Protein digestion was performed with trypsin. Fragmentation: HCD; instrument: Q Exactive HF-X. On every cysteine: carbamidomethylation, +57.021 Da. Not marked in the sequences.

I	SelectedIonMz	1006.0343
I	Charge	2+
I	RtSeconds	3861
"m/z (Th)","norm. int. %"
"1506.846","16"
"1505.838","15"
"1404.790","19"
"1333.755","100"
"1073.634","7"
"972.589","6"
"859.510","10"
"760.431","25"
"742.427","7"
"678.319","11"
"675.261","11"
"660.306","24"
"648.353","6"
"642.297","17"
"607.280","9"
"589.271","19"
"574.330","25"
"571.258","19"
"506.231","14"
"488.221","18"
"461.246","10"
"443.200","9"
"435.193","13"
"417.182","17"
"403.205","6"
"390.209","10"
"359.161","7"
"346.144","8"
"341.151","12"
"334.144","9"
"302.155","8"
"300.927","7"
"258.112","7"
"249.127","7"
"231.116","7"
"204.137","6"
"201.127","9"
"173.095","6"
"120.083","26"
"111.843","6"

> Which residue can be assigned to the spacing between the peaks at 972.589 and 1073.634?
The residue matching the gap of 101.045 is threonine (T), residue mass 101.048.

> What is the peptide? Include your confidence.
ADFTATAPYTLVSVLAGEGK (confidence 99%)

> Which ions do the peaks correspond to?
204.137 (y2), 461.246 (y5), 574.330 (y6), 760.431 (y8), 972.589 (y10), 1073.634 (y11), 1333.755 (y13), 1404.790 (y14), 1505.838 (y15), 334.144 (b3), 435.193 (b4), 506.231 (b5), 607.280 (b6), 678.319 (b7), 417.182 (b4-H2O), 488.221 (b5-H2O), 589.271 (b6-H2O), 660.306 (b7-H2O), 173.095 (TA internal), 231.116 (FT-H2O internal), 249.127 (FT internal), 258.112 (AGE internal), 120.083 (imm(F)), 1506.846 (y15 iso1)